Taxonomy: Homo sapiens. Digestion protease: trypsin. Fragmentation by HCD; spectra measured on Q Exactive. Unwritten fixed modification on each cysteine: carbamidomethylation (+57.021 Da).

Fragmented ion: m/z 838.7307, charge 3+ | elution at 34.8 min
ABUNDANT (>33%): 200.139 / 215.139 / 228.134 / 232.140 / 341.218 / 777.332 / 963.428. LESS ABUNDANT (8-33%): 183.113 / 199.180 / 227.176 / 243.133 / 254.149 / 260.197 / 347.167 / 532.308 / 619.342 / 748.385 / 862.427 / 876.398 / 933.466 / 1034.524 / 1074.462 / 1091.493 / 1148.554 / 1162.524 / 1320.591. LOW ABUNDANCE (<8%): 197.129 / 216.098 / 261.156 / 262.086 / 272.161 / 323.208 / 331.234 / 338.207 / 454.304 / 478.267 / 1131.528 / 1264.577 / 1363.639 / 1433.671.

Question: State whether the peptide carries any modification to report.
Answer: Yes. Mods: oxidation on M8 and oxidation on M9.

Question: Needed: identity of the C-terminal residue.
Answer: Lysine, symbol K.

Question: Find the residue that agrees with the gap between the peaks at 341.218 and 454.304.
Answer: Taking the difference yields 113.086, in agreement with leucine or isoleucine (L/I), residue mass 113.084.

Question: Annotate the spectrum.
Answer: 260.197 is y2; 331.234 is y3; 532.308 is y5; 619.342 is y6; 748.385 is y7; 862.427 is y8; 933.466 is y9; 1148.554 is y11; 1363.639 is y13; 228.134 is b2; 341.218 is b3; 454.304 is b4; 1131.528 is y11-NH3; 323.208 is b3-H2O; 200.139 is a2; 197.129 is internal IT-H2O; 199.180 is internal IL-CO; 215.139 is internal IT; 216.098 is internal TN; 227.176 is internal IL; 262.086 is internal NM[Oxidation]

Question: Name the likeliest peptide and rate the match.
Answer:
1. NILITTNM[Oxidation]M[Oxidation]SSQNTANESSNALK, probability 99%

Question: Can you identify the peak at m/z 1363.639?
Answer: At m/z 1363.639 the ion is y13, which denotes the last 13 residues (SQNTANESSNALK), charge 1+.

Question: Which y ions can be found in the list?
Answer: y2, y3, y5, y6, y7, y8, y9, y11 and y13.

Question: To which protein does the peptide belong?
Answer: Transcription initiation factor TFIID subunit 9 (TAF9, Q16594), residues 223 to 245.